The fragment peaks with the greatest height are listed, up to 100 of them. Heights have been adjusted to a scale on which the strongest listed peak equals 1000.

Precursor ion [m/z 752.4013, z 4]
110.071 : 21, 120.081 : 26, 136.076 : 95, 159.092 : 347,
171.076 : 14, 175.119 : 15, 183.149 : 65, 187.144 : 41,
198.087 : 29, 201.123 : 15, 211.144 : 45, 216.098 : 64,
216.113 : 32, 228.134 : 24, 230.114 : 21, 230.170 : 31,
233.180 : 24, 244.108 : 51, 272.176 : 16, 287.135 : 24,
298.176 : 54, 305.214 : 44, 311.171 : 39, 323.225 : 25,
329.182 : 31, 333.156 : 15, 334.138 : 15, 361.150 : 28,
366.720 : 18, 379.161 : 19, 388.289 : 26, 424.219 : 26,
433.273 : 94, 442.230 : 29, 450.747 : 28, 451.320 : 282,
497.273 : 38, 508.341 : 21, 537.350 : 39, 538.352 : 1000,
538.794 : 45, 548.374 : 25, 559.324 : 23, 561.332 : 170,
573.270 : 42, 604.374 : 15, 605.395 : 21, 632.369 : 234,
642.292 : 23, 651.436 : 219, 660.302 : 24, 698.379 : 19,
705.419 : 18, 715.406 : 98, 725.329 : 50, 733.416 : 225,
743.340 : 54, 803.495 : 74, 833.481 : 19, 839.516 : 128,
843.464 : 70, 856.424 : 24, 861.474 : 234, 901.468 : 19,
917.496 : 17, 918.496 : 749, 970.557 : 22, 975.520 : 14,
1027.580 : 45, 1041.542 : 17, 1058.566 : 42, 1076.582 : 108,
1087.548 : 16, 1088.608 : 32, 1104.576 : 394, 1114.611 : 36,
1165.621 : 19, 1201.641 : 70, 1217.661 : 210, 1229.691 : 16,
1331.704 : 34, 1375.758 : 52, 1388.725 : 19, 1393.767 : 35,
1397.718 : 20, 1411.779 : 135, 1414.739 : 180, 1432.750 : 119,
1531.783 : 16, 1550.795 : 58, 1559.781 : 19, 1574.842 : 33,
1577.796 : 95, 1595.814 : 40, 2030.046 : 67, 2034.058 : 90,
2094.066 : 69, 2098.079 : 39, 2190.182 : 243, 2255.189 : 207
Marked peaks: {"451.320": "y1+", "538.352": "y2+", "651.436": "y3+", "839.516": "y5+", "970.557": "y6+", "1027.580": "y7+", "1114.611": "y8+", "1201.641": "y9+", "1411.779": "y11+", "1574.842": "y12+", "433.273": "b1+", "561.332": "b2+", "632.369": "b3+", "733.416": "b4+", "861.474": "b5+", "918.496": "b6+", "1104.576": "b7+", "1217.661": "b8+", "1331.704": "b9+", "1432.750": "b10+", "1595.814": "b11+", "1393.767": "y11-H2O+", "715.406": "b4-H2O+", "843.464": "b5-H2O+", "901.468": "b6-NH3+", "1087.548": "b7-NH3+", "1414.739": "b10-H2O+", "1577.796": "b11-H2O+", "604.374": "a3+", "705.419": "a4+", "833.481": "a5+", "1076.582": "a7+", "183.149": "internal PL-CO", "198.087": "internal NT-H2O", "201.123": "internal LS", "211.144": "internal PL", "216.098": "internal NT", "216.113": "internal GW-CO", "228.134": "internal IN", "230.114": "internal TQ", "244.108": "internal GW", "287.135": "internal TQG", "298.176": "internal PLS", "311.171": "internal INT-H2O", "329.182": "internal INT", "361.150": "internal NTY-H2O", "379.161": "internal NTY", "442.230": "internal PLSSG", "573.270": "internal PLSSGM", "136.076": "imm Y", "159.092": "imm W", "305.214": "whole tag"}
Peptide: [TMTpro]-QQATQGWINTYPLSSGMSTISK[TMTpro]
Probability correct: 0.99
Share of listed intensity explained: 77%; Bond coverage: 19 of 21; Neutral mass: 3005.576 Da; Residues the ladder does not order: P12-L13, S18-T19

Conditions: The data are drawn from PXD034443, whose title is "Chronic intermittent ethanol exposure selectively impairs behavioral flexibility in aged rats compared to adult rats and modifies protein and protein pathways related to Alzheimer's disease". Sample origin: Rattus norvegicus. Sample conditions: material: hippocampus; time: aged (70 weeks old at start); tmt mix: ethanol gavage and water gavage rats; fraction: 13. The protease here was trypsin. Spectrometer: Q Exactive HF.